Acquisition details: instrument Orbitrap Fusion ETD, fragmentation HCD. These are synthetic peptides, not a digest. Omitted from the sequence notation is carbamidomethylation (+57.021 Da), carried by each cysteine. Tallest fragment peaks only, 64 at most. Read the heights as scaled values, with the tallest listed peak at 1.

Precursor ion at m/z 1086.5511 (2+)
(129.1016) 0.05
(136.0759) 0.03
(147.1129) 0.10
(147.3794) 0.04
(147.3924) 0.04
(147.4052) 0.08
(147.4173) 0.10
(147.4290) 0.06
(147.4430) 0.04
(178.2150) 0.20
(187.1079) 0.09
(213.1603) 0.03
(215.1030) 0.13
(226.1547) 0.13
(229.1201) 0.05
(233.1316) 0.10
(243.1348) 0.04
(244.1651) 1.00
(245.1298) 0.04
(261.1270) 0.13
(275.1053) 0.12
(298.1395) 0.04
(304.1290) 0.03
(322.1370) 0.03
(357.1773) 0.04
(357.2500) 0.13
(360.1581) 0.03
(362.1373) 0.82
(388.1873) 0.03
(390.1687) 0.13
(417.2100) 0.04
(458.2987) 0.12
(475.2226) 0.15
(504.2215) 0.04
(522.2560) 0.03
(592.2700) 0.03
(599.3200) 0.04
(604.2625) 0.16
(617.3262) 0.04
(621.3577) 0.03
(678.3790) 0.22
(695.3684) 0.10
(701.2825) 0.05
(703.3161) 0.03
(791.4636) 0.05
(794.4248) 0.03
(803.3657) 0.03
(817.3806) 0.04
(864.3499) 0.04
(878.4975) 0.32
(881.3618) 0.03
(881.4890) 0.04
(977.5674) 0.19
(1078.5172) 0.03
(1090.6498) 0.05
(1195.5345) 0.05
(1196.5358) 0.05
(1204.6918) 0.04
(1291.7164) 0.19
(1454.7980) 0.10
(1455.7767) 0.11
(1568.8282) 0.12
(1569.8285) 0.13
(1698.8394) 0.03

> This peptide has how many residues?
Peptide length = 19 residues.

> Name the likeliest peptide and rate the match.
DVM[+15.9949]LENYSNLVSLGYTIPK (almost certain, 99%)

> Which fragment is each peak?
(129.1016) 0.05 y1-H2O
(136.0759) 0.03 imm Y
(147.1129) 0.10 y1
(147.3794) 0.04 unassigned
(147.3924) 0.04 unassigned
(147.4052) 0.08 unassigned
(147.4173) 0.10 unassigned
(147.4290) 0.06 unassigned
(147.4430) 0.04 unassigned
(178.2150) 0.20 unassigned
(187.1079) 0.09 a2
(213.1603) 0.03 LV internal
(215.1030) 0.13 b2
(226.1547) 0.13 y2-H2O
(229.1201) 0.05 unassigned
(233.1316) 0.10 M[+15.9949]L-CO internal
(243.1348) 0.04 LE internal
(244.1651) 1.00 y2
(245.1298) 0.04 unassigned
(261.1270) 0.13 M[+15.9949]L internal
(275.1053) 0.12 unassigned
(298.1395) 0.04 b3-CH4SO
(304.1290) 0.03 GYT-H2O internal
(322.1370) 0.03 GYT internal
(357.1773) 0.04 LEN internal
(357.2500) 0.13 y3
(360.1581) 0.03 unassigned
(362.1373) 0.82 b3
(388.1873) 0.03 unassigned
(390.1687) 0.13 M[+15.9949]LE internal
(417.2100) 0.04 unassigned
(458.2987) 0.12 y4
(475.2226) 0.15 b4
(504.2215) 0.04 unassigned
(522.2560) 0.03 unassigned
(592.2700) 0.03 unassigned
(599.3200) 0.04 unassigned
(604.2625) 0.16 b5
(617.3262) 0.04 unassigned
(621.3577) 0.03 y5
(678.3790) 0.22 y6
(695.3684) 0.10 unassigned
(701.2825) 0.05 b6-NH3
(703.3161) 0.03 unassigned
(791.4636) 0.05 y7
(794.4248) 0.03 unassigned
(803.3657) 0.03 unassigned
(817.3806) 0.04 b7-CH4SO
(864.3499) 0.04 b7-NH3
(878.4975) 0.32 y8
(881.3618) 0.03 b7
(881.4890) 0.04 unassigned
(977.5674) 0.19 y9
(1078.5172) 0.03 unassigned
(1090.6498) 0.05 y10
(1195.5345) 0.05 b10
(1196.5358) 0.05 b10 isotope
(1204.6918) 0.04 y11
(1291.7164) 0.19 y12
(1454.7980) 0.10 y13
(1455.7767) 0.11 unassigned
(1568.8282) 0.12 y14
(1569.8285) 0.13 y14 isotope
(1698.8394) 0.03 unassigned

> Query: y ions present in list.
y1, y2, y3, y4, y5, y6, y7, y8, y9, y10, y11, y12, y13 and y14.

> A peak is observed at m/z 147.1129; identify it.
The peak at m/z 147.1129 comes from y1, that is, the last residue (K), charge 1+.

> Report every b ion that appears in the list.
b2, b3, b4, b5, b7 and b10.